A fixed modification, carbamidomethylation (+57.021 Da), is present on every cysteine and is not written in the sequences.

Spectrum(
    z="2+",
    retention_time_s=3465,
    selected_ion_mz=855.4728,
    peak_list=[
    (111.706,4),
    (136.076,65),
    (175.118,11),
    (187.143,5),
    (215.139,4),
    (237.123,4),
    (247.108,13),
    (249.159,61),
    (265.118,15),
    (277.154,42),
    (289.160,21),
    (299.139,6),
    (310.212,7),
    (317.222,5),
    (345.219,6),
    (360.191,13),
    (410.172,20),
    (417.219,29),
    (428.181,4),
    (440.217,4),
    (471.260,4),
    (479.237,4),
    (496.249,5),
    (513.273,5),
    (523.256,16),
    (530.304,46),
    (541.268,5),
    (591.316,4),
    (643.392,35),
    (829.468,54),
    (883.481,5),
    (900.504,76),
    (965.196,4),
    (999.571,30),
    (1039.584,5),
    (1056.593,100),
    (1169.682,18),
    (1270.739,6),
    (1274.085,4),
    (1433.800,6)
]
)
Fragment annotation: 175.12 y1 +R, 289.16 y2 +N, 417.22 y3 +Q, 530.30 y4 +L, 643.39 y5 +L, 829.47 y6 +W, 900.50 y7 +A, 999.57 y8 +V, 1056.59 y9 +G, 1169.68 y10 +L, 1270.74 y11 +T, 1433.80 y12 +Y, 277.15 b2 +LY, 440.22 b3 +Y, 541.27 b4 +T, 513.27 y4-NH3, 883.48 y7-NH3, 523.26 b4-H2O, 249.16 a2, 187.14 int TL-CO, 215.14 int TL, 237.12 int YT-CO, 247.11 int YT-H2O, 265.12 int YT, 410.17 int YYT-H2O, 428.18 int YYT, 136.08 imm Y
Peptide call: LYYTLGVAWLLQNR (99%)
Molecular formula: C82H124N20O20
Intensity explained: 91%
Organism: Homo sapiens
Precursor neutral mass: 1708.931 Da
Residues the ladder does not order: L1-Y2

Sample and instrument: The biological source of the sample is Homo sapiens. The enzyme used for digestion was trypsin. Ions fragmented via HCD.